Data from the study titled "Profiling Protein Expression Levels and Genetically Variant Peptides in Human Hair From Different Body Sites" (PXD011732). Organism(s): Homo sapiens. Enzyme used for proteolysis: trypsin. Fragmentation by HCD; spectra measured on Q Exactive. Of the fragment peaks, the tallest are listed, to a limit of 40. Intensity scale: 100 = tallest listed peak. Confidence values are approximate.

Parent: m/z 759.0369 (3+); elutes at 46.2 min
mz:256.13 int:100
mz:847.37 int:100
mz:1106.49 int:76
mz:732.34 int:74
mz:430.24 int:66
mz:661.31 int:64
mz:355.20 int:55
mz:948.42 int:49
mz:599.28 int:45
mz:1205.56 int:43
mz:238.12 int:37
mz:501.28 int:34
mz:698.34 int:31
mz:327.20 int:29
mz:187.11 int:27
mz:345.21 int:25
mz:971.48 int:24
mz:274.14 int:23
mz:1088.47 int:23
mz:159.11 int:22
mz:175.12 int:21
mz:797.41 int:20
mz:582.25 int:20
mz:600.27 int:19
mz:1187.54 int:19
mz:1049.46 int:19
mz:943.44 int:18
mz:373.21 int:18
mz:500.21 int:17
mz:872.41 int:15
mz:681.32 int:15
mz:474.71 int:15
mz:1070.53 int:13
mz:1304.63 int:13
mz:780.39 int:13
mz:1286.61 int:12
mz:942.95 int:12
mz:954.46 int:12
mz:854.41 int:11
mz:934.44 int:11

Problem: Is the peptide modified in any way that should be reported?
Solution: Yes, report deamidation on N16 and carbamidomethylation on C18.

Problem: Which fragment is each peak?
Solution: 175.12 -> y(1), 430.24 -> y(4), 501.28 -> y(5), 661.31 -> y(6), 732.34 -> y(7), 847.37 -> y(8), 948.42 -> y(9), 474.71 -> y(9)++, 1049.46 -> y(10), 1106.49 -> y(11), 1205.56 -> y(12), 1304.63 -> y(13), 187.11 -> b(2), 274.14 -> b(3), 373.21 -> b(4), 872.41 -> b(9), 971.48 -> b(10), 1088.47 -> y(11)-H2O, 1187.54 -> y(12)-H2O, 1286.61 -> y(13)-H2O, 942.95 -> y(19)-H2O++, 943.44 -> y(19)-NH3++, 256.13 -> b(3)-H2O, 355.20 -> b(4)-H2O, 159.11 -> a(2), 345.21 -> a(4), 500.21 -> PSNSN internal, 599.28 -> PSNSNV internal

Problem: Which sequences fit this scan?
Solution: VSSVPSNSNVVVGTTN[Deamidated]AC[Carbamidomethyl]APSAR - 99%

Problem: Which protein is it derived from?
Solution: Keratin, type II cuticular Hb6 (KRT86, O43790), residues 453 to 475.